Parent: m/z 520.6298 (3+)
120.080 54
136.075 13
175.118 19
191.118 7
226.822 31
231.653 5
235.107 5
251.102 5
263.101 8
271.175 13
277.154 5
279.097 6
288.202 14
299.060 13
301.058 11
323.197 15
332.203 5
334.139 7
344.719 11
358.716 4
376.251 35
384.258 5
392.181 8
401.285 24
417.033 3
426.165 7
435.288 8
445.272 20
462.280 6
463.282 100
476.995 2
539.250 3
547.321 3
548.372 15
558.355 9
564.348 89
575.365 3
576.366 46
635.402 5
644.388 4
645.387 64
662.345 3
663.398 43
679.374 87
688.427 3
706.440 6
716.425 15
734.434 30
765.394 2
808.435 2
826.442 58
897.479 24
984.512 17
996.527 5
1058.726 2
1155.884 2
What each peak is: 175.12 = y1, 288.20 = y2, 401.29 = y3, 564.35 = y4, 679.37 = y5, 826.44 = y6, 897.48 = y7, 984.51 = y8, 376.25 = b1, 463.28 = b2, 576.37 = b3, 663.40 = b4, 734.43 = b5, 996.53 = b7, 271.18 = y2-NH3, 384.26 = y3-NH3, 547.32 = y4-NH3, 662.35 = y5-NH3, 808.44 = y6-H2O, 445.27 = b2-H2O, 558.36 = b3-H2O, 645.39 = b4-H2O, 716.43 = b5-H2O, 435.29 = a2, 548.37 = a3, 635.40 = a4, 706.44 = a5, 235.11 = FD-CO internal, 251.10 = DY-CO internal, 263.10 = FD internal, 277.15 = YL internal, 279.10 = DY internal, 334.14 = AFD internal, 392.18 = DYL internal, 426.17 = FDY internal, 539.25 = FDYL internal, 120.08 = imm. F, 136.08 = imm. Y
Top candidate: (tmtpro)-ASLSAFDYLIR (prob. 99%)
Modified residues: a TMTpro tag on the N-terminus | Chemical formula: C66[13C]7H115N15[15N]2O20 | Precursor error: -0.3 ppm | Intensity explained: 87% | Bonds covered: 10 of 10 | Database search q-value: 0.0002 | Observed mass: 1558.868 Da

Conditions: Protease for the digest: trypsin. MS used: Orbitrap Fusion Lumos.